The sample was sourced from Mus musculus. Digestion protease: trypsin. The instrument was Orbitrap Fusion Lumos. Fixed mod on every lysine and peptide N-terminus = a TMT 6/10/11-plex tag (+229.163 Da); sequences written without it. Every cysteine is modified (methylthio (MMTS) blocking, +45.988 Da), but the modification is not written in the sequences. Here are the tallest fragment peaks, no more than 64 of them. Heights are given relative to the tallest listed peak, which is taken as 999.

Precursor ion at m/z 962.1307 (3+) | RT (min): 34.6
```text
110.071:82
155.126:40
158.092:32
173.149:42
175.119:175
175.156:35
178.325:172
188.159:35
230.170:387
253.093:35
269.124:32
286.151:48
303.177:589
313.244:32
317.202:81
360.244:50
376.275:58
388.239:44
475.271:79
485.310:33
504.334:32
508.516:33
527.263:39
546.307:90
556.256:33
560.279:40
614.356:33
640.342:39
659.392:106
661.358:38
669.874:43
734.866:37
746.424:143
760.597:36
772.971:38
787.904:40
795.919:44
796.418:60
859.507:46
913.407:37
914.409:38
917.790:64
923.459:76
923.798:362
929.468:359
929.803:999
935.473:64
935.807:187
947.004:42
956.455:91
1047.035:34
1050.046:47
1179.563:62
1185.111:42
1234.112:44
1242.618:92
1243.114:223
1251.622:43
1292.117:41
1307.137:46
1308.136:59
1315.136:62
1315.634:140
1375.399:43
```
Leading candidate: SASALSISGGEEKS(ph)EHSEAADQR [favoured] or SASALSIS(ph)GGEEKSEHSEAADQR [outside chance] or SASALSISGGEEKSEHS(ph)EAADQR [outside chance]
Assignments, assuming the first:
110.071: imm H
158.092: y1-NH3
175.119: y1
230.170: whole tag
286.151: y2-NH3
303.177: y2
317.202: b1
360.244: a2
388.239: b2
475.271: b3
546.307: b4
560.279: y5
659.392: b5
734.866: y11-H3PO4^2
746.424: b6
859.507: b7
913.407: y8
914.409: y8+i
929.468: p-H3PO4^3
929.803: p-H3PO4^3+i
956.455: p-NH3^3
1185.111: b20-H3PO4^2
1242.618: b21-H3PO4^2
1243.114: b21-H3PO4^2+i